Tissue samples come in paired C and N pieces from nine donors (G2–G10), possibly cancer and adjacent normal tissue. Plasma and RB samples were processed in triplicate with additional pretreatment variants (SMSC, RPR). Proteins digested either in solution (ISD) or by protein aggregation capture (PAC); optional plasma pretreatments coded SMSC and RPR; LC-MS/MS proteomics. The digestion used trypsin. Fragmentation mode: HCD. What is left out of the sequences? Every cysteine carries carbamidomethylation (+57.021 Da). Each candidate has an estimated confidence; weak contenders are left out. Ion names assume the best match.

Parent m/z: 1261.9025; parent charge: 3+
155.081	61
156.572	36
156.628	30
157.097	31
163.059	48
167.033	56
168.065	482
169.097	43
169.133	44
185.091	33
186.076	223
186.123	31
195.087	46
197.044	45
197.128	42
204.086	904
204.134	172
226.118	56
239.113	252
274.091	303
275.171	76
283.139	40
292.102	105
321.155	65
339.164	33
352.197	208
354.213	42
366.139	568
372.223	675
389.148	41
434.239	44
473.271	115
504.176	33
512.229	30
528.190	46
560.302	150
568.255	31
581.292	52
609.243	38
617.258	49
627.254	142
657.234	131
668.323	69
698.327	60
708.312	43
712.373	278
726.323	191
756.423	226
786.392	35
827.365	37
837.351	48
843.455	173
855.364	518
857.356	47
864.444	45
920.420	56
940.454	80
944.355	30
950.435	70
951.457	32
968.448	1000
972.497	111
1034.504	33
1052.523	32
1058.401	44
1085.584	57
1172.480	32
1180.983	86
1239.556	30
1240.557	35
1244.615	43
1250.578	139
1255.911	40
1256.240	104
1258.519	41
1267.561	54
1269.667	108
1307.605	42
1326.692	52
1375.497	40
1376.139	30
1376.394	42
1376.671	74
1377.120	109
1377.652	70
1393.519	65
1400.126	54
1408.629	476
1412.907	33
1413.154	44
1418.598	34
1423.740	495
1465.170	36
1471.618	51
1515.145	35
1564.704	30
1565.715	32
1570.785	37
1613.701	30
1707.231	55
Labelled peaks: y(2) at 204.134, y(3) at 275.171, y(4) at 372.223, y(5) at 473.271, y(6) at 560.302, y(8) at 756.423, y(9) at 843.455, y(10) at 972.497, y(11) at 1085.584, y(13) at 1269.667, y(14) at 1326.692, y(15) at 1423.740, y(15)^2+ at 712.373, y(16) at 1570.785, y(25)^2+ at 1267.561, y(28)^2+ at 1408.629, y(29)^2+ at 1465.170, b(2) at 239.113, b(3) at 352.197, b(4) at 512.229, b(5) at 627.254, b(6) at 726.323, b(7) at 855.364, b(8) at 968.448, b(11) at 1250.578, b(12) at 1307.605, b(21)^2+ at 1180.983, y(2)-18 at 186.123, y(4)-18 at 354.213, y(28)-17^2+ at 1400.126, b(5)-18 at 609.243, b(6)-18 at 708.312, b(7)-18 at 837.351, b(8)-18 at 950.435, a(6) at 698.327, a(7) at 827.365, a(8) at 940.454, PG internal at 155.081, PS-28 internal at 157.097, PA internal at 169.097, PV-28 internal at 169.133, PS internal at 185.091, PV internal at 197.128, PAG internal at 226.118, PGQ internal at 283.139, PGPS internal at 339.164, LCD internal at 389.148, CDVE internal at 504.176, PGQGPM internal at 568.255, PGPSLE internal at 581.292
Rank 1: THLCDVEIPGQGPMCESNSTM(+15.99)PGPSLESPVSTPAGK
Confidence: 0.75
Competing matches: THLCDVEIPGQGPM(+15.99)CESNSTMPGPSLESPVSTPAGK, 0.20
The fragments leave the site open.
Precursor neutral mass: 3782.686 Da